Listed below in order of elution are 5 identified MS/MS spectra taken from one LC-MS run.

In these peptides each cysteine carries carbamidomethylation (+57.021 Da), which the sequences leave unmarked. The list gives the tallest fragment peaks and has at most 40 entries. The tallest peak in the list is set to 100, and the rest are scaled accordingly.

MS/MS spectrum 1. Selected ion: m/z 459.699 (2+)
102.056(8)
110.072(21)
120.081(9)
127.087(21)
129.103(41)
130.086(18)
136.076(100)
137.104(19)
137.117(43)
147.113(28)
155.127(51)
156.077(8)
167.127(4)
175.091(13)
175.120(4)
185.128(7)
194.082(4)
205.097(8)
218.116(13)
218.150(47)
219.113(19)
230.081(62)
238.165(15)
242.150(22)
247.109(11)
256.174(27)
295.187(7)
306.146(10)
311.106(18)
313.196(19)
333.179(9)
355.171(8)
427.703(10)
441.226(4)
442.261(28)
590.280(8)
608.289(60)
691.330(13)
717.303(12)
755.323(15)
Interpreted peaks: 147.11 y1 | 218.15 y2 | 333.18 y3 | 608.29 y6 | 755.32 y7 | 311.11 b2 | 129.10 y1-18 | 130.09 y1-17 | 590.28 y6-18 | 691.33 y7-64 | 247.11 b2-64 | 136.08 Imm-Y
Peptide call: YM(+15.99)SSTDAK (0.99)
Mods: oxidation on M2
Molecular formula: C37H59N9O16S
Calculated mass: 917.3800 Da
Source protein: Protein unc-45 homolog A (UNC45A, Q9H3U1)

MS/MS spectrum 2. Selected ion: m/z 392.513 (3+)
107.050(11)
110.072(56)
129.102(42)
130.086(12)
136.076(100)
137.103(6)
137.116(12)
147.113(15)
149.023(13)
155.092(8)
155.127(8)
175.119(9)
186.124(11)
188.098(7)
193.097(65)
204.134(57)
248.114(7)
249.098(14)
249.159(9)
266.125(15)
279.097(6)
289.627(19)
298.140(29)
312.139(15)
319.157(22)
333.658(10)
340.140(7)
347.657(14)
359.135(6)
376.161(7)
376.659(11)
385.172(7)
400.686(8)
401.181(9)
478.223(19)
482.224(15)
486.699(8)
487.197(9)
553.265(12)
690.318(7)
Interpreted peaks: 147.11 y1 | 204.13 y2 | 319.16 y3 | 482.22 y4 | 553.27 y5 | 690.32 y6 | 478.22 y8(2+) | 312.14 b5(2+) | 347.66 b6(2+) | 486.70 b8(2+) | 129.10 y1-18 | 130.09 y1-17 | 186.12 y2-18 | 400.69 y7-18(2+) | 401.18 y7-17(2+) | 340.14 b3-18 | 193.10 a2 | 266.13 int(HQ) | 279.10 int(YD) | 487.20 int(HAYD) | 110.07 Imm-H | 136.08 Imm-Y
Peptide call: GYHQHAYDGK (0.99)
Mods: none
Molecular formula: C52H70N16O16
Calculated mass: 1174.5156 Da
Source protein: HLA class I histocompatibility antigen, alpha chain F (HLA-F, P30511)

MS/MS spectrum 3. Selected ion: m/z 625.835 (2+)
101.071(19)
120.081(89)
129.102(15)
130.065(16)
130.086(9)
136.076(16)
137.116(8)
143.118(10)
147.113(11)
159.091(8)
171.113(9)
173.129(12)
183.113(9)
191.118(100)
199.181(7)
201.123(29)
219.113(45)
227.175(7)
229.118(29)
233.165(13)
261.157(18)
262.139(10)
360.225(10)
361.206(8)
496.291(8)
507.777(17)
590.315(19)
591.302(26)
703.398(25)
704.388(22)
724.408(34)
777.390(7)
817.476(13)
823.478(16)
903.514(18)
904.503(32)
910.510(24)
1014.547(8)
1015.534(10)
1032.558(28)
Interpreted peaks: 147.11 y1 | 262.14 y2 | 361.21 y3 | 591.30 y5 | 704.39 y6 | 817.48 y7 | 904.50 y8 | 1032.56 y9 | 590.32 y10(2+) | 219.11 b2 | 129.10 y1-18 | 130.09 y1-17 | 1014.55 y9-18 | 1015.53 y9-17 | 507.78 y9-18(2+) | 191.12 a2 | 173.13 int(SL-28) | 183.11 int(SL-18) | 199.18 int(LL-28) | 201.12 int(SL) | 227.18 int(LL) | 229.12 int(EV) | 101.07 Imm-Q | 120.08 Imm-F
Peptide call: AFQSLLTEVN(+0.98)K (0.90) / AFQ(+0.98)SLLTEVNK (0.10)
Localization is not certain.
Mods: deamidation on N10
Molecular formula: C56H91N13O19
Calculated mass: 1249.6554 Da
Source protein: Serpin B9 (SERPINB9, P50453)

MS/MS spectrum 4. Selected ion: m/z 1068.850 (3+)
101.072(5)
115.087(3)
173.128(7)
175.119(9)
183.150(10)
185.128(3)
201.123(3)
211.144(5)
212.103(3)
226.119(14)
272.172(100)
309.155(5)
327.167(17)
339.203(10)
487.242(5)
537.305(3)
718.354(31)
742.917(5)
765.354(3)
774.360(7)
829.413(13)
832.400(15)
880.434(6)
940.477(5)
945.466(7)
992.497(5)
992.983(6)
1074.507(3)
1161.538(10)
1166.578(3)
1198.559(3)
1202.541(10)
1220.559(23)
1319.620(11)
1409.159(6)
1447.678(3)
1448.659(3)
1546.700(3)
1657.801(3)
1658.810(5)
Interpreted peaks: 175.12 y1 | 272.17 y2 | 718.35 y6 | 832.40 y7 | 945.47 y8 | 1074.51 y9 | 1161.54 y10 | 1319.62 y12 | 1447.68 y13 | 1657.80 y15 | 829.41 y15(2+) | 992.50 y18(2+) | 1220.56 b12 | 1546.70 b15 | 1409.16 b27(2+) | 327.17 b4-18 | 1202.54 b12-18 | 765.35 b15-17(2+) | 173.13 int(SL-28) | 183.15 int(PI-28) | 201.12 int(SL) | 211.14 int(PI) | 212.10 int(NP) | 226.12 int(QP) | 339.20 int(PIQ) | 537.31 int(PQTPI) | 101.07 Imm-Q | 1658.81 y15 13C
Peptide call: GSLSTTSHFSSQPQTPIQGTSELNPFSDPR via the M+1 peak (0.90)
Mods: none
Molecular formula: C137H211N39O50
Calculated mass: 3202.5167 Da
Source protein: Runt-related transcription factor 3 (RUNX3, Q13761)

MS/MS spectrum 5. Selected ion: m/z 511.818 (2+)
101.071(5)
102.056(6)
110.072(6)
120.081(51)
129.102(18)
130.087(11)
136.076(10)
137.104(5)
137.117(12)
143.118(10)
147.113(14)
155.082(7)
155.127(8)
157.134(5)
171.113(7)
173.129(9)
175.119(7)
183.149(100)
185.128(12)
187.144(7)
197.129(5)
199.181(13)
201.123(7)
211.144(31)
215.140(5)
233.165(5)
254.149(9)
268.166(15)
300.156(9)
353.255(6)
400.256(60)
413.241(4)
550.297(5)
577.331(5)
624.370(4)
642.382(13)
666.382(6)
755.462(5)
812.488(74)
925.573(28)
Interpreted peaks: 147.11 y1 | 400.26 y4 | 642.38 y6 | 755.46 y7 | 812.49 y8 | 925.57 y9 | 211.14 b2 | 268.17 b3 | 129.10 y1-18 | 130.09 y1-17 | 624.37 y6-18 | 183.15 a2 | 143.12 int(LG-28) | 155.08 int(PG) | 171.11 int(LG) | 254.15 int(PGV) | 300.16 int(GLE) | 413.24 int(LGLE) | 102.06 Imm-E
Peptide call: PLGLELPGVK (0.99)
Mods: none
Molecular formula: C48H83N11O13
Calculated mass: 1021.6172 Da
Source protein: Sialic acid-binding Ig-like lectin 10 (SIGLEC10, Q96LC7)

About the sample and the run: The origin of the sample is Homo sapiens. Experimental condition: material: formalin-fixed paraffin-embedded tumor tissue; clinical group: diffuse large B-cell lymphoma; mixed: patient tumor and super-SILAC cell line standard; extract: tryptic peptides, strong anion exchange fractionation. The sample was digested using trypsin. Peptide fragmentation: HCD.